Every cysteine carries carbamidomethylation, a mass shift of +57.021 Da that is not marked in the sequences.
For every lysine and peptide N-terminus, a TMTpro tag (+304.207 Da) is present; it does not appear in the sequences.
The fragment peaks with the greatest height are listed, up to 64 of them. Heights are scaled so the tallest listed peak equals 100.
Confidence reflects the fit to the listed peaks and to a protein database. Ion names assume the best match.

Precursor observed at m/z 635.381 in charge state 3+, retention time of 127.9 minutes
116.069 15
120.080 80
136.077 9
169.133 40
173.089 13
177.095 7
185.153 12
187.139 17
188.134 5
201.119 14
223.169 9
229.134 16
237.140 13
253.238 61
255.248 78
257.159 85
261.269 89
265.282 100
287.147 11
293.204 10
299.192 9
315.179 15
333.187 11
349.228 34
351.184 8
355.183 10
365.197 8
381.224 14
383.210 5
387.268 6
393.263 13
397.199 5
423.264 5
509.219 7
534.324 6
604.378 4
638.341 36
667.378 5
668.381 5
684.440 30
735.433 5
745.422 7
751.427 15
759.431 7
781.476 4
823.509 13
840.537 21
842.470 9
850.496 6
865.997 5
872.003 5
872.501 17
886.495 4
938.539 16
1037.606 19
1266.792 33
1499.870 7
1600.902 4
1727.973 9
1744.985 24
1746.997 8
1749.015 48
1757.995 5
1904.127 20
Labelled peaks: 120.080 is immonium F; 257.159 is y(2)-NH3+; 387.268 is y(3)+; 638.341 is b(3)+; 684.440 is y(6)+; 751.427 is b(4)+; 759.431 is b(11)++; 823.509 is y(7)-NH3+; 840.537 is y(7)+; 850.496 is b(5)+; 938.539 is y(8)-NH3+; 1037.606 is y(9)-NH3+; 1266.792 is y(11)+; 1904.127 is precursor+
Matches:
1. AFDLVVDRPVTLVR: good, 90%
Modified residues: only the fixed ones
Formula: C81[13C]7H147N21[15N]2O23
Monoisotopic mass: 1903.1216 Da
Explained intensity: 32%
Bond coverage: 6 of 13
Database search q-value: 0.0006
Protein match: NADH dehydrogenase [ubiquinone] 1 beta subcomplex subunit 10 (Ndufb10, G3HBP7)

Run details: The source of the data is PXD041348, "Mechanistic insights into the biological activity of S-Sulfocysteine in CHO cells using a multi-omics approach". Taxon: Cricetulus griseus. Sample details: run type: fraction series; strain: CHO-K1 GS; material: cells; extract: tryptic peptides, high pH reversed-phase fraction; fraction: fraction 3. Proteins were digested with trypsin. The instrument used was timsTOF Pro.